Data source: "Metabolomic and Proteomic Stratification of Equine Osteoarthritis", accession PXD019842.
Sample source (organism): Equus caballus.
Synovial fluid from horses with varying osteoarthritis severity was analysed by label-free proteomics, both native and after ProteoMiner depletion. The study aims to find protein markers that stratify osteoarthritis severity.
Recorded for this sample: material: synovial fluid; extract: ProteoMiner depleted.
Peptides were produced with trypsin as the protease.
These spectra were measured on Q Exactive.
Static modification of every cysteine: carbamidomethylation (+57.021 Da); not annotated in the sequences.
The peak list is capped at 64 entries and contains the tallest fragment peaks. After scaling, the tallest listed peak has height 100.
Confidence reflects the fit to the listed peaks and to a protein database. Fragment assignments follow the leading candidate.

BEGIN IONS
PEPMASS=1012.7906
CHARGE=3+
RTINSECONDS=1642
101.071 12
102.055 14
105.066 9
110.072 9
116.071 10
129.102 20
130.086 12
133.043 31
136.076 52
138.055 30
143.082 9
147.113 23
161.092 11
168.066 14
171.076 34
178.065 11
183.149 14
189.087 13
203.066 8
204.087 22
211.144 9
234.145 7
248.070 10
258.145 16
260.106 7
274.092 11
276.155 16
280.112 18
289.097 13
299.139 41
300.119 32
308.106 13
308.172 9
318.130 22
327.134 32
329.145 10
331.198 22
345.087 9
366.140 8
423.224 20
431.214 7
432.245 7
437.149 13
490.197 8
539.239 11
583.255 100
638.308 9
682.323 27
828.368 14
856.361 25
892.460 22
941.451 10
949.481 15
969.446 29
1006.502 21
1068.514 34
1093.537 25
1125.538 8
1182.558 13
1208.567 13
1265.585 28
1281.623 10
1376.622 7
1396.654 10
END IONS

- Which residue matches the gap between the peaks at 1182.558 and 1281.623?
  Subtraction gives 99.065, which matches the residue mass of valine (V) (99.068).

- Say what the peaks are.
  147.113 (y1 +K) | 276.155 (y2 +E) | 423.224 (y3 +F) | 583.255 (y4 +C) | 682.323 (y5 +V) | 892.460 (y7 +PL) | 949.481 (y8 +G) | 1006.502 (y9 +G) | 1093.537 (y10 +S) | 1208.567 (y11 +D) | 1265.585 (y12 +G) | 189.087 (b2 +ST) | 318.130 (b3 +E) | 431.214 (b4 +L) | 856.361 (b8) | 969.446 (b9 +L) | 1068.514 (b10 +V) | 1125.538 (b11 +G) | 1182.558 (b12 +G) | 1281.623 (b13 +V) | 1396.654 (b14 +D) | 129.102 (y1-H2O) | 130.086 (y1-NH3) | 258.145 (y2-H2O) | 1376.622 (y13-NH3) | 171.076 (b2-H2O) | 300.119 (b3-H2O) | 161.092 (a2) | 828.368 (a8) | 941.451 (a9) | 183.149 (int. PL-CO) | 203.066 (int. DS) | 211.144 (int. PL) | 248.070 (int. SC) | 260.106 (int. VC) | 280.112 (int. CF-CO) | 289.097 (int. CQ) | 308.106 (int. CF) | 308.172 (int. GHL) | 329.145 (int. GGVD) | 437.149 (int. CFE) | 101.071 (imm. Q) | 102.055 (imm. E) | 110.072 (imm. H) | 133.043 (imm. C(cam))

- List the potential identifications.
  STELCAGHLVGGVDSCQGDSGGPLVCFEK
Estimated confidence: 0.99
Could also be: none

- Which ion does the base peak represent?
  The signal at m/z 583.255 is annotated y4: the last 4 residues (CFEK), charge 1+.

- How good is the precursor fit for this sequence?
  The mass error is +2.5 ppm, as the calculated m/z is 1012.7880.

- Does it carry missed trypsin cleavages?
  Zero.